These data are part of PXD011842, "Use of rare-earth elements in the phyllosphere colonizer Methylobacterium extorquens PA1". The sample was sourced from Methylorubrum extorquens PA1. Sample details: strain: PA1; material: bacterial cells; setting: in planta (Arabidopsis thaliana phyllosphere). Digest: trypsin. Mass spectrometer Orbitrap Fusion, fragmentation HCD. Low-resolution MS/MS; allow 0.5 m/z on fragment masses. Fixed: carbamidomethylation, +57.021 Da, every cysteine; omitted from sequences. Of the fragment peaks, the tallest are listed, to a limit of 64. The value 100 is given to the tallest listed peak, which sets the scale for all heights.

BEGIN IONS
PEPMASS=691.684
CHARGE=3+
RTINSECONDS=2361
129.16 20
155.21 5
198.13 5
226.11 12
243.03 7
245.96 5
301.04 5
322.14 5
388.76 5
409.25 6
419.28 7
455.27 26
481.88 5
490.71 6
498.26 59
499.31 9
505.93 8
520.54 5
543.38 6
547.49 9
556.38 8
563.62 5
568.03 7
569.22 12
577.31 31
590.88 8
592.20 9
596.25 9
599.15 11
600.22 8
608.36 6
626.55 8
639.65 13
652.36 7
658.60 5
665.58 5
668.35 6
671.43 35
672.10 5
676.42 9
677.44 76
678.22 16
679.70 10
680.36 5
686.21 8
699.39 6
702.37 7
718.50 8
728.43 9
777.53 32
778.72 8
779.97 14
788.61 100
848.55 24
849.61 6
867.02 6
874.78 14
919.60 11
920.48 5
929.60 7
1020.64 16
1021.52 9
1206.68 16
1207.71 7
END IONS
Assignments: 322.14 is y2+ +FR; 419.28 is y3+ +P; 245.96 is y4++ +A; 577.31 is y5+ +S; 676.42 is y6+ +V; 777.53 is y7+ +T; 848.55 is y8+ +A; 919.60 is y9+ +A; 1020.64 is y10+ +T; 1206.68 is y12+ +GE; 788.61 is y16++; 874.78 is y18++ +GD; 198.13 is b2+ +(+43.01)-GP; 498.26 is b5+ +KGD; 652.36 is b7+ +PG; 699.39 is b15++; 929.60 is y19-H2O++; 499.31 is b5+ 13C; 778.72 is y7+ 13C; 849.61 is y8+ 13C; 920.48 is y9+ 13C; 1021.52 is y10+ 13C
Likeliest peptide: (+43.01)-GPKGDPGSKGETAATVSAPFR
Estimated confidence: 0.75
Observed mass: 2072.030 Da